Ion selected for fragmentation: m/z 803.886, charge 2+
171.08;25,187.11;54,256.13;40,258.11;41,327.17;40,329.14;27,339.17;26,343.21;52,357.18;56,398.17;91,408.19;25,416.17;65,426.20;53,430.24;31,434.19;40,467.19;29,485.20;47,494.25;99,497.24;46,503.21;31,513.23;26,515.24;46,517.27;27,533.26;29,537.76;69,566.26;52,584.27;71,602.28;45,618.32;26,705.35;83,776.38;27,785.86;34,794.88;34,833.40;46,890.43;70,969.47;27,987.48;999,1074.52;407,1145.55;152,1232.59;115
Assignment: VSSTSASPGGASTSSPAR - 99%
Chemical formula: C63H107N21O28 | Backbone bonds with an ion: 12 of 17 | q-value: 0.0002 | Protein: Uncharacterized protein (BN1205_066670, V4ZF76) | Location: 849-866 | Taxon: Toxoplasma gondii | Precursor neutral mass: 1605.757 Da | Order not shown by the fragments: V1-S2, S3-T4, P16-R18
Peak identities: b2 187.11 | b3-H2O 256.13 | y3 343.21 | b4-H2O 357.18 | y4 430.24 | y11++ 494.25 | b6-H2O 515.24 | y5 517.27 | b6 533.26 | y12++ 537.76 | b7-H2O 602.28 | y6 618.32 | y7 705.35 | y8 776.38 | precursor-H2O++ 794.88 | y10 890.43 | y11-H2O 969.47 | y11 987.48 | y12 1074.52 | y13 1145.55 | y14 1232.59

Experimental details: This sample is of Toxoplasma gondii RH origin. Experimental condition: strain: RH Δku80 TATi; material: tachyzoites; treatment: biotin; dose: 150 µM; time: 24 h; medium: ED1 medium in human foreskin fibroblasts; extract: streptavidin pulldown. The sample was digested using trypsin. Analysis was carried out on Q Exactive.